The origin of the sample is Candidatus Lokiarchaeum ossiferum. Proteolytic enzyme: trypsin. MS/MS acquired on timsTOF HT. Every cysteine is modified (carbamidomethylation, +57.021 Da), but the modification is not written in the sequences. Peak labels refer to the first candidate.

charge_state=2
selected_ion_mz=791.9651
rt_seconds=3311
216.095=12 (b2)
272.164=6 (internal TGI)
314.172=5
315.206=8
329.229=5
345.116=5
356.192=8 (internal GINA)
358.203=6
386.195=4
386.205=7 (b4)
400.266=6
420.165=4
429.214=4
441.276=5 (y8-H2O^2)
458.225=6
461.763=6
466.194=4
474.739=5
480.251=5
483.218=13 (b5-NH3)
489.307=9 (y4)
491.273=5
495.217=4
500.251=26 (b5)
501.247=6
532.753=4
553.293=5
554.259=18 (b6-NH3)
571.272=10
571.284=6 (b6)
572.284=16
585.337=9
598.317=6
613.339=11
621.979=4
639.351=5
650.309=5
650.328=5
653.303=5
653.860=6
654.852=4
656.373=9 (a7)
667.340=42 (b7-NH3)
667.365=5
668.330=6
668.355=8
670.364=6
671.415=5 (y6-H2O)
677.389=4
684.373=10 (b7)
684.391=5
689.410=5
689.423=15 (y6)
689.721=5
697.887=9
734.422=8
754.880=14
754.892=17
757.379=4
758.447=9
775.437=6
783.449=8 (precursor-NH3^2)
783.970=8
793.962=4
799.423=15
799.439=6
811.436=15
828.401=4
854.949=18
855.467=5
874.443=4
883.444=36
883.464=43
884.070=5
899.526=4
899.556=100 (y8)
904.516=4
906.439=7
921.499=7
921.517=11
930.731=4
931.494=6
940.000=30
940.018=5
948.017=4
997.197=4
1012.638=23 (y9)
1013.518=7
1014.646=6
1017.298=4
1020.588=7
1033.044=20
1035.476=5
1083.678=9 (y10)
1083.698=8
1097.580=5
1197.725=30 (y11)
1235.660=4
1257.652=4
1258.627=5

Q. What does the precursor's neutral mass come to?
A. The neutral mass is 1581.916 Da, from (m/z − 1.00728) × 2.

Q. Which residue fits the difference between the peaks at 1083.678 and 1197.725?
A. The step is 114.047; asparagine (N) has residue mass 114.043 and matches it.

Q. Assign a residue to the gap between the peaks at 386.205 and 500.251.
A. Observed 114.046, residue mass 114.043, matched to asparagine (N).

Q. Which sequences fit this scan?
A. NTGINALPLSITQLK (very strong, 99%)

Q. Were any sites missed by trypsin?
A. Zero.

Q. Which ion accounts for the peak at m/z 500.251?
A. The signal at m/z 500.251 corresponds to b5, namely the first 5 residues (NTGIN), charge 1+.